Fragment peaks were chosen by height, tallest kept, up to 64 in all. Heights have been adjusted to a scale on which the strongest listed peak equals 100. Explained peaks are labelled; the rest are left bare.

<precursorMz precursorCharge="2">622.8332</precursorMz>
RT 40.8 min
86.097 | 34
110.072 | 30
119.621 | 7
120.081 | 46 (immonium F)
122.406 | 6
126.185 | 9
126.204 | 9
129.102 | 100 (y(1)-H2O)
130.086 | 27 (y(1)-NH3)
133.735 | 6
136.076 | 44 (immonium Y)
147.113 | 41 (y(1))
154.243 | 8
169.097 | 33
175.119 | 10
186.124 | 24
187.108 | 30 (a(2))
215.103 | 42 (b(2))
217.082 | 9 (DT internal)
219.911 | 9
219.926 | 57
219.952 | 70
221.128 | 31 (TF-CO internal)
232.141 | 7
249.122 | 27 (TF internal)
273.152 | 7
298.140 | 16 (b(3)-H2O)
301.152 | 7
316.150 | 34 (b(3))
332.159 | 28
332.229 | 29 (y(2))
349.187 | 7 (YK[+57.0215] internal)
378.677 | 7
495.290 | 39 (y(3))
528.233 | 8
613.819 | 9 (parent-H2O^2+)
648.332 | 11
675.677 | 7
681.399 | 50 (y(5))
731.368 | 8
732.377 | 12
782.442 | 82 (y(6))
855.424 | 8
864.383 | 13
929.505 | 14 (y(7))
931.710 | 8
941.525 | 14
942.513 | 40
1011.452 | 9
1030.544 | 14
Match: VDTFTSVYK[+57.0215]K
ID confidence: good
PTMs: carbamidomethylation on K9
Molecular formula: C57H89N13O18
Precursor mass error: +5.6 ppm
Backbone bonds with an ion: 7 of 9
Protein match: Small ribosomal subunit protein eS7 (RpS7, Q9VA91)
Species: Drosophila melanogaster
Order not shown by the fragments: V1-D2, S6-V7

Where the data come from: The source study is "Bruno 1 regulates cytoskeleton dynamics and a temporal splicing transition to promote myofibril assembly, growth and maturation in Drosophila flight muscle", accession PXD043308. Sample organism: Drosophila melanogaster. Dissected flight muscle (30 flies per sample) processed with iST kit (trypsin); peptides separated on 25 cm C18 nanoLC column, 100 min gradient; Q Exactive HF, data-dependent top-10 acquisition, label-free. Sample details: material: flight muscle. Digested with trypsin. The instrument in this experiment was Q Exactive HF; ions were fragmented by HCD.